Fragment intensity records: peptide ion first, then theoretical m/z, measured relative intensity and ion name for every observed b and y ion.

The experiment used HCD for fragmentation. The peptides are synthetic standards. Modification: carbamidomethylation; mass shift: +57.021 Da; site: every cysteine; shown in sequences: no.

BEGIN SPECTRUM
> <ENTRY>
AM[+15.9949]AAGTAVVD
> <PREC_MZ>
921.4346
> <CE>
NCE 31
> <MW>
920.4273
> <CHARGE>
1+
219.080	46 [b2]
233.113	8 [y2]
290.117	100 [b3]
332.182	2 [y3]
361.154	55 [b4]
418.175	14 [b5]
519.223	42 [b6]
561.288	5 [y6]
590.260	63 [b7]
632.325	4 [y7]
689.329	45 [b8]
703.362	4 [y8]
788.397	8 [b9]
END SPECTRUM

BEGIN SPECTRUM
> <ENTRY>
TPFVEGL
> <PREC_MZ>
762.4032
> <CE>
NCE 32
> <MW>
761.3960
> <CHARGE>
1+
132.102	4 [y1]
189.123	3 [y2]
199.108	31 [b2]
318.166	3 [y3]
346.176	100 [b3]
445.245	44 [b4]
574.287	20 [b5]
631.309	8 [b6]
661.356	11 [y6]
END SPECTRUM

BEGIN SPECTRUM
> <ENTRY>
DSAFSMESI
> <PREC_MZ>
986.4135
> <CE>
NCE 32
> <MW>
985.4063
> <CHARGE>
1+
132.102	27 [y1]
203.066	27 [b2]
219.134	52 [y2]
274.103	100 [b3]
348.177	12 [y3]
421.172	52 [b4]
479.217	15 [y4]
508.204	55 [b5]
639.244	15 [b6]
END SPECTRUM

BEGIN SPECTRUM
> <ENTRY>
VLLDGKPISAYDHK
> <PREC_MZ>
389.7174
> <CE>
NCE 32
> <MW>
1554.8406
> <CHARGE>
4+
142.589	2 [y2++]
147.113	12 [y1]
213.160	25 [b2]
281.635	4 [y4++]
284.172	61 [y2]
310.828	1 [y8+++]
317.153	2 [y5++]
326.244	1 [b3]
360.669	2 [y6++]
399.199	19 [y3]
417.211	1 [y7++]
441.271	2 [b4]
465.738	19 [y8++]
529.785	3 [y9++]
558.296	5 [y10++]
562.262	21 [y4]
615.809	12 [y11++]
633.299	16 [y5]
672.351	4 [y12++]
720.331	46 [y6]
833.415	14 [y7]
930.468	100 [y8]
END SPECTRUM

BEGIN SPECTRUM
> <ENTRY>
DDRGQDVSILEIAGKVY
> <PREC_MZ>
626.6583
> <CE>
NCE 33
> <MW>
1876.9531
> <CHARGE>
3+
182.081	100 [y1]
205.126	1 [y3++]
231.061	1 [b2]
269.155	4 [y5++]
281.150	25 [y2]
286.625	2 [b5++]
325.697	5 [y6++]
344.138	7 [b6++]
387.162	3 [b3]
390.219	1 [y7++]
393.672	7 [b7++]
409.245	14 [y3]
437.188	27 [b8++]
446.761	1 [y8++]
466.266	70 [y4]
493.731	19 [b9++]
537.303	68 [y5]
550.273	22 [b10++]
572.242	11 [b5]
614.794	18 [b11++]
650.387	43 [y6]
671.336	3 [b12++]
687.269	46 [b6]
779.430	37 [y7]
786.338	26 [b7]
848.947	29 [b16++]
873.370	64 [b8]
892.514	18 [y8]
986.454	77 [b9]
1005.598	2 [y9]
1092.630	2 [y10]
1099.538	18 [b10]
1228.580	34 [b11]
1341.664	3 [b12]
1412.702	1 [b13]
END SPECTRUM